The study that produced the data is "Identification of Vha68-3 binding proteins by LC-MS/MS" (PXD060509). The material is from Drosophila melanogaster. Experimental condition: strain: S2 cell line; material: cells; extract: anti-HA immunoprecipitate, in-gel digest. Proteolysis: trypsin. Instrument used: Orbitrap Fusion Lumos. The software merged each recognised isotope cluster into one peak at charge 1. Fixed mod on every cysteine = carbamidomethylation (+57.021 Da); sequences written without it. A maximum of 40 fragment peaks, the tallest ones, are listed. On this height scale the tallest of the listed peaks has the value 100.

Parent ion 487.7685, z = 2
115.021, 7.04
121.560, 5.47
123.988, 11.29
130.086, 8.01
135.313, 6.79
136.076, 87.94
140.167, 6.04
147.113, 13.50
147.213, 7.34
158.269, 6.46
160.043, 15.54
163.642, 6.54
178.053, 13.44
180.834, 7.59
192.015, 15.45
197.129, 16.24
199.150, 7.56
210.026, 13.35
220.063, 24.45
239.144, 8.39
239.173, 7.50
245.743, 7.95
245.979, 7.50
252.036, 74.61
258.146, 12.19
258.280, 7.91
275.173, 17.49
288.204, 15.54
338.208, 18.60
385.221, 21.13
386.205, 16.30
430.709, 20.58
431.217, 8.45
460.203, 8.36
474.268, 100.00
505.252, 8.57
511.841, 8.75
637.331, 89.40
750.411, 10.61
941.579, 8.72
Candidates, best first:
* (-17.03)-QLLYAQQK (prob. 99%)
PTMs: cyclisation to pyroglutamate on the N-terminus
Molecular formula: C45H71N11O13
Share of listed intensity explained: 54%
Bonds covered: 5 of 7
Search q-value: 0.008
Protein: Ciz1 zinc finger protein, isoform A (Ciz1, Q9VT61)
Location: 240-247
Protein's organism: Drosophila melanogaster
Measured neutral mass: 973.522 Da
Residues the ladder does not order: Q1-L2, A5-Q6
Annotated peaks: 130.086 -> y1-NH3 | 136.076 -> Y immonium | 147.113 -> y1 | 197.129 -> a2 | 258.146 -> y2-NH3 | 275.173 -> y2 | 338.208 -> b3 | 385.221 -> y3-H2O | 386.205 -> y3-NH3 | 474.268 -> y4 | 637.331 -> y5 | 750.411 -> y6